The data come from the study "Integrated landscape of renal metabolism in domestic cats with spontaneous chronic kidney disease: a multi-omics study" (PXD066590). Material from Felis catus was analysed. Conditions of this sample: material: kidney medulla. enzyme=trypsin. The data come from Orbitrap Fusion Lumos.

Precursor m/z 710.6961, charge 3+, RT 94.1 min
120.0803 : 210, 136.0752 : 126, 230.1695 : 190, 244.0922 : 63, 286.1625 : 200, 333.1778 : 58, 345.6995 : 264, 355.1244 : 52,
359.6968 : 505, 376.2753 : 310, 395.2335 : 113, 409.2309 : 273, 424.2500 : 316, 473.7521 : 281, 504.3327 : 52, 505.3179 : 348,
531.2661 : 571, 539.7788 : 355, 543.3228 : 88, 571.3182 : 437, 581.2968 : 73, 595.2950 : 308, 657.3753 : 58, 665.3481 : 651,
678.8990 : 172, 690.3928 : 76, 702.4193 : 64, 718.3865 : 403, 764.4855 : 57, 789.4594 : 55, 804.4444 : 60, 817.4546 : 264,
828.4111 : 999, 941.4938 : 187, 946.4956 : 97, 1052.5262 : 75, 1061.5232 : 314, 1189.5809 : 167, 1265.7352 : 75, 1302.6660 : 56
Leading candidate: (+229.16)-GHFFVEDQIYC(+57.02)EK(+229.16)
Confidence: confident
PTMs: a TMT 6/10/11-plex tag on the N-terminus, carbamidomethylation on C11 and a TMT 6/10/11-plex tag on K13
Calculated monoisotopic mass: 2129.0658 Da
Share of listed intensity explained: 85%
Cleavages seen: 11 of 12
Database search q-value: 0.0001
Source protein: PDZ and LIM domain 1 (PDLIM1, A0ABI7XWP8)
Residues: 331-343
Precursor neutral mass: 2129.066 Da
Order not fixed by the main ion series: G1-H2
Assignments: 120.0803 (F immonium), 136.0752 (Y immonium), 230.1695 (whole tag), 244.0922 (internal-DQ), 286.1625 (b3 2+), 333.1778 (y3 2+), 359.6968 (b4 2+), 376.2753 (y1), 409.2309 (b5 2+), 424.2500 (b2), 473.7521 (b6 2+), 505.3179 (y2), 531.2661 (b7 2+), 543.3228 (a3), 571.3182 (b3), 595.2950 (b8 2+), 665.3481 (y3), 690.3928 (a4), 718.3865 (b4), 789.4594 (a5), 817.4546 (b5), 828.4111 (y4), 941.4938 (y5), 946.4956 (b6), 1052.5262 (y6-NH3), 1061.5232 (b7), 1189.5809 (b8), 1302.6660 (b9)